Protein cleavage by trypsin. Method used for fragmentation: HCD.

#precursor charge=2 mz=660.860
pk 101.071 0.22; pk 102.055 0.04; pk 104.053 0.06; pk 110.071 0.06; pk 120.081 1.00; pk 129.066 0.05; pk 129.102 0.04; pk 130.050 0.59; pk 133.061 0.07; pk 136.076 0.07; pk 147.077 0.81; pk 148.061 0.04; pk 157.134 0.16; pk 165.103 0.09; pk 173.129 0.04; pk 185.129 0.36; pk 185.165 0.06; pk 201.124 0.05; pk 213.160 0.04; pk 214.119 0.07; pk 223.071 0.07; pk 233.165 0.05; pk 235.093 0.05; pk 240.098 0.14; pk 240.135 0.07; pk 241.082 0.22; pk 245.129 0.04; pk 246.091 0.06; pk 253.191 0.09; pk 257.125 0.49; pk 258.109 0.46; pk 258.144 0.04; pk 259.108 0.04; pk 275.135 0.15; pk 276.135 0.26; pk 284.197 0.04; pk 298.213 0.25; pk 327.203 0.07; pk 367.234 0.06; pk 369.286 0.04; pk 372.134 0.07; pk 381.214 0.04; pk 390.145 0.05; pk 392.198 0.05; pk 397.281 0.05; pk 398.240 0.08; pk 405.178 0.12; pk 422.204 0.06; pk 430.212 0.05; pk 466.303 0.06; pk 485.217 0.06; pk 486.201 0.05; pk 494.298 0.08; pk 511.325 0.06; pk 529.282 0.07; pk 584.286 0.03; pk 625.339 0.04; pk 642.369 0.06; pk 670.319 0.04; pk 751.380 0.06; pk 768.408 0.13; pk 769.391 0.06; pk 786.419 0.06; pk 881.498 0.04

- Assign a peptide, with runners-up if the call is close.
  IAIVNMGSLFQQ
Confidence: 90%

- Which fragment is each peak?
  147.077 → y1
275.135 → y2
422.204 → y3
185.129 → b2
298.213 → b3
397.281 → b4
511.325 → b5
642.369 → b6
786.419 → b8
129.066 → y1-18
130.050 → y1-17
257.125 → y2-18
258.109 → y2-17
405.178 → y3-17
494.298 → b5-17
625.339 → b6-17
768.408 → b8-18
769.391 → b8-17
881.498 → b9-18
157.134 → a2
369.286 → a4
173.129 → int SL-28
185.165 → int IV-28
201.124 → int SL
213.160 → int IV
214.119 → int VN
240.135 → int GSL-18
246.091 → int NM
258.144 → int GSL
276.135 → int FQ
284.197 → int AIV
327.203 → int IVN
390.145 → int NMGS
398.240 → int AIVN
101.071 → immonium Q
104.053 → immonium M
120.081 → immonium F

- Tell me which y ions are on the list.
  y1, y2 and y3.

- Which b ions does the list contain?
  b2, b3, b4, b5, b6 and b8.

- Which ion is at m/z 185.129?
  It is b2 at m/z 185.129: the first 2 residues (IA), charge 1+.